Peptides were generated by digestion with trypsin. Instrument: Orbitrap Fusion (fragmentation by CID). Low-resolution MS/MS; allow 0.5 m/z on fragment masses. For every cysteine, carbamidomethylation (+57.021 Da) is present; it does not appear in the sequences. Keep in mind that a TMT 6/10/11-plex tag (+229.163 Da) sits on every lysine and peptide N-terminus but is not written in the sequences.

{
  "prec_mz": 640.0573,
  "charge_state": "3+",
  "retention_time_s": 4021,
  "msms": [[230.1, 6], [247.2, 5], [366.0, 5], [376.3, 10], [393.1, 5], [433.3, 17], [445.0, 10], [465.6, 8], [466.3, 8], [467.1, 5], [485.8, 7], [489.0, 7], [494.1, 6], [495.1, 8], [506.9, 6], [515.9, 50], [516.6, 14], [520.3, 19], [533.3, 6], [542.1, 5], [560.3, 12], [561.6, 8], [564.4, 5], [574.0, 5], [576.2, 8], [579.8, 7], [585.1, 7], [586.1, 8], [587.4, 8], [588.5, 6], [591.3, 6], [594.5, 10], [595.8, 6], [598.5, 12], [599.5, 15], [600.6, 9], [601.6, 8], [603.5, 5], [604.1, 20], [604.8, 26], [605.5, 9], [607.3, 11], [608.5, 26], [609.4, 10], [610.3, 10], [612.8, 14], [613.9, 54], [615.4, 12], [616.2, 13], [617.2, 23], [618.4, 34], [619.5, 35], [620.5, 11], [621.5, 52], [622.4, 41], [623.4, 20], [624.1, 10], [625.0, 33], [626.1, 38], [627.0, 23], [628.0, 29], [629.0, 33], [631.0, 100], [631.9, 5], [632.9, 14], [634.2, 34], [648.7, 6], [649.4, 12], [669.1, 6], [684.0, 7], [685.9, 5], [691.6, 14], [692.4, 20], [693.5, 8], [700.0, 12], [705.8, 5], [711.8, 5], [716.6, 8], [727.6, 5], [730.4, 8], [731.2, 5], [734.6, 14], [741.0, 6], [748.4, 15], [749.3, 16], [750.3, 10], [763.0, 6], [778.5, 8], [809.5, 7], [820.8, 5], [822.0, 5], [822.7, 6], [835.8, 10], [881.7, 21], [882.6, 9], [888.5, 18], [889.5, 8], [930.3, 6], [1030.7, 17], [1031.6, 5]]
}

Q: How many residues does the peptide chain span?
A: 13 residues in total.

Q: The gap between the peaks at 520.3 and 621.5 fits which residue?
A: The residue mass of threonine (T) is 101.0, which matches the gap of 101.2.

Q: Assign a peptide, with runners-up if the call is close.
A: KPSSATPVATSGK 0.99

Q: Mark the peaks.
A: 613.9 [b8²⁺], 621.5 [y4], 515.9 [b6²⁺], 634.2 [precursor-H2O³⁺], 692.4 [y5], 520.3 [y3], 888.5 [y7], 433.3 [y2], 1030.7 [b6], 734.6 [b11-H2O²⁺], 649.4 [b9²⁺], 700.0 [b10²⁺], 376.3 [y1], 445.0 [y7²⁺], 465.6 [b5²⁺], 889.5 [y7 isotope], 587.4 [b1], 693.5 [y5 isotope], 564.4 [b7²⁺], 1031.6 [b6 isotope]